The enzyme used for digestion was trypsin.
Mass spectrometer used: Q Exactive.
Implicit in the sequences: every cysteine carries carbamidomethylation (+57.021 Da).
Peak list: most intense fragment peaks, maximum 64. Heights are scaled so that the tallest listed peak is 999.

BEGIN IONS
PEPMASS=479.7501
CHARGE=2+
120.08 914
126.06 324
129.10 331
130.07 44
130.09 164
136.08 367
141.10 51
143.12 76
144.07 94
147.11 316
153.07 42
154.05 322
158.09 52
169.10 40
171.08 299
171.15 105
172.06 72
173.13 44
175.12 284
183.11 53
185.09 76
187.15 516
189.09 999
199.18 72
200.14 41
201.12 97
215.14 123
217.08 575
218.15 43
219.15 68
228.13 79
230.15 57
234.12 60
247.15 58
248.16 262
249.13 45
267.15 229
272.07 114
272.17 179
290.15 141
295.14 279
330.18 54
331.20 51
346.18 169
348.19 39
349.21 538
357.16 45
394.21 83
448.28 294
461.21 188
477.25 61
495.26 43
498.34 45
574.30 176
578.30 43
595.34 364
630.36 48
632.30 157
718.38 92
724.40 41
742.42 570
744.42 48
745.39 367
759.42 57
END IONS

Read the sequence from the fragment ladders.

A neutral mass of 957.486 Da follows from the precursor at m/z 479.7501 with charge 2+.

y-ion ladder, read starting at the C-terminus, from H2O plus a proton (19.018):
y1 147.11: +128.09 = K
y2 248.16: +101.05 = T
y3 349.21: +101.05 = T
y4 448.28: +99.07 = V
y5 595.34: +147.06 = F
y6 742.42: +147.08 = F
Going from the last y ion to the whole peptide (MH+): 216.07 = a gap, perhaps D + T, or E + S

These steps get as far as <216.07>FFVTTK, leaving the gaps open.

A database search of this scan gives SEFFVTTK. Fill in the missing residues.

- SE: calculated 216.075, observed 216.07
Calculated mass 957.481 Da; observed 957.486 Da.

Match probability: 0.99
Peaks accounted for: 120.08 (imm F); 129.10 (y1-H2O); 130.09 (y1-NH3); 147.11 (y1); 173.13 (internal VT-CO); 183.11 (internal VT-H2O); 189.09 (a2); 201.12 (internal VT); 217.08 (b2); 219.15 (internal FV-CO); 230.15 (y2-H2O); 247.15 (internal FV); 248.16 (y2); 267.15 (internal FF-CO); 295.14 (internal FF); 330.18 (internal FVT-H2O); 331.20 (y3-H2O); 348.19 (internal FVT); 349.21 (y3); 394.21 (internal FFV); 448.28 (y4); 495.26 (internal FFVT); 595.34 (y5); 724.40 (y6-H2O); 742.42 (y6)